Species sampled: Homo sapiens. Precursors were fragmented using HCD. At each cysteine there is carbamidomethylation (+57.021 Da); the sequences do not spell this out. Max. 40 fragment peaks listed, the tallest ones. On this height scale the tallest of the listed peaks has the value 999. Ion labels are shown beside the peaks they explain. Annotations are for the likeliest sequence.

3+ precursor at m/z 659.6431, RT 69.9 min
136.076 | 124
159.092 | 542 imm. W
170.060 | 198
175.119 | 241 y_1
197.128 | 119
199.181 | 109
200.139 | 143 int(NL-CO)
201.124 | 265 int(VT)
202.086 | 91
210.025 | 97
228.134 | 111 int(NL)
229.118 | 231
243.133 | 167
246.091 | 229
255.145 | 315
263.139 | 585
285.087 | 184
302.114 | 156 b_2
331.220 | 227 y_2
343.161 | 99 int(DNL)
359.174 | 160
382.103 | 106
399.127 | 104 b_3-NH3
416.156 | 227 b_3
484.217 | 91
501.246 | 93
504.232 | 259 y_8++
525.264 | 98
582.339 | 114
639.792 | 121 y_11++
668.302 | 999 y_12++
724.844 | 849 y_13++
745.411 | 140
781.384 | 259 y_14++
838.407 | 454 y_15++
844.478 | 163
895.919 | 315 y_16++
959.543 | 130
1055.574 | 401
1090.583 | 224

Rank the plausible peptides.
WDNLIGGVDMVTDDDRR
Est. probability: 99%

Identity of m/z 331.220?
You are looking at y_2 at m/z 331.220, which corresponds to the last 2 residues (RR), charge 1+.

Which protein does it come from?
Fatty acid synthase (FASN, P49327), residues 23 to 39.